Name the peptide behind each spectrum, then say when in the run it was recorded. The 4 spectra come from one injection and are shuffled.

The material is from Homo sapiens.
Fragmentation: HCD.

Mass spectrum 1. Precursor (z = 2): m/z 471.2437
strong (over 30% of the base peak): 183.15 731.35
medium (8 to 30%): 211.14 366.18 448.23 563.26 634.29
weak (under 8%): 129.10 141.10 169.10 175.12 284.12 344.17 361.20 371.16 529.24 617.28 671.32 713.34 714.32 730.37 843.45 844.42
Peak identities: int PA-CO (141.10) | int PA (169.10) | y1 (175.12) | a2 (183.15) | b2 (211.14) | int PAD (284.12) | y2-NH3 (344.17) | y2 (361.20) | y6^2 (366.18) | int PADS (371.16) | y3 (448.23) | y4 (563.26) | y5 (634.29) | y6-H2O (713.34) | y6-NH3 (714.32) | y6 (731.35) | y7 (844.42)
Putative peptide: PIPADSWR
Confidence: 99%
Other contenders: n/a
Eluted at 37.2 min

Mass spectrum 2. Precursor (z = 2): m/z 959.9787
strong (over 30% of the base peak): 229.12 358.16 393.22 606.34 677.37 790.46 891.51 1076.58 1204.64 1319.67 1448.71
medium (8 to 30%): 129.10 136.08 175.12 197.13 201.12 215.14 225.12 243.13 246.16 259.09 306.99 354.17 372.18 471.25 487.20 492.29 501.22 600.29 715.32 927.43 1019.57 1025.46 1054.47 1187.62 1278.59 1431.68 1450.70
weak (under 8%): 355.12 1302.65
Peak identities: int TL-H2O (197.13) | a2 (201.12) | int TL (215.14) | int EL-H2O (225.12) | b2 (229.12) | int EL (243.13) | int EE (259.09) | int EEL-H2O (354.17) | b3 (358.16) | int EEL (372.18) | b4 (471.25) | b5 (600.29) | y5 (606.34) | y6 (677.37) | b6 (715.32) | y7 (790.46) | y8 (891.51) | y9 (1019.57) | y10 (1076.58) | y11-NH3 (1187.62) | y11 (1204.64) | y12-NH3 (1302.65) | y12 (1319.67) | y13-NH3 (1431.68) | y13 (1448.71)
Putative peptide: VEELEDQGQTLAN[+0.9840]VFIL
Confidence: 90%
Other contenders: n/a
Eluted at 54.1 min

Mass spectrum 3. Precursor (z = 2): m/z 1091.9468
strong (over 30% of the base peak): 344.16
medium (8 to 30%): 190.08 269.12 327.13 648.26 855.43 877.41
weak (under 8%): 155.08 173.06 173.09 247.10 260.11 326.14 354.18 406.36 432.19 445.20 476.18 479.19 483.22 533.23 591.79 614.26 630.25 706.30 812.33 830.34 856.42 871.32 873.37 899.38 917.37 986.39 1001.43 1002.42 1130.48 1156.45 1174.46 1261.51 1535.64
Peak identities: b2-H2O (155.08) | y2-NH3 (173.06) | b2 (173.09) | y2 (190.08) | y3 (247.10) | int MQ (260.11) | int PGN (269.12) | y4-H2O (326.14) | y4-NH3 (327.13) | y4 (344.16) | int PGAQ (354.18) | b4 (432.19) | y5 (445.20) | int MQTD (476.18) | int PGAQE (483.22) | b5 (533.23) | int PGAQEM (614.26) | b6-H2O (630.25) | b6 (648.26) | y8 (706.30) | b9 (873.37) | b10 (1001.43) | b11 (1130.48) | b12 (1261.51) | y16 (1535.64)
Putative peptide: TAMQTDPGAQEMSESSSTPGNG
Confidence: 99%
Other contenders: n/a
Eluted at 34.4 min

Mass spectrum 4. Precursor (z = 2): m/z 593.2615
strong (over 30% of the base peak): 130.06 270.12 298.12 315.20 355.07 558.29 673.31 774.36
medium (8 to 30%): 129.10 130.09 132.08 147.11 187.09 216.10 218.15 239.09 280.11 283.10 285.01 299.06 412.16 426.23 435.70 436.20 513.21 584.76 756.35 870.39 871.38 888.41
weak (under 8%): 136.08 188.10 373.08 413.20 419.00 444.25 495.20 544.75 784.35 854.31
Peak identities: y1-H2O (129.10) | y1-NH3 (130.09) | y1 (147.11) | int NT-CO (188.10) | int NT (216.10) | y2 (218.15) | a2 (270.12) | b2-H2O (280.11) | b2 (298.12) | y3 (315.20) | b3 (412.16) | y4-H2O (426.23) | y8-H2O^2 (435.70) | y8-NH3^2 (436.20) | y4 (444.25) | b4-H2O (495.20) | b4 (513.21) | y5 (558.29) | y6 (673.31) | y7-H2O (756.35) | y7 (774.36) | y8-H2O (870.39) | y8-NH3 (871.38) | y8 (888.41)
Putative peptide: [-17.0265]-QWNTDNEPAK
Confidence: 99%
Other contenders: n/a
Eluted at 34.4 min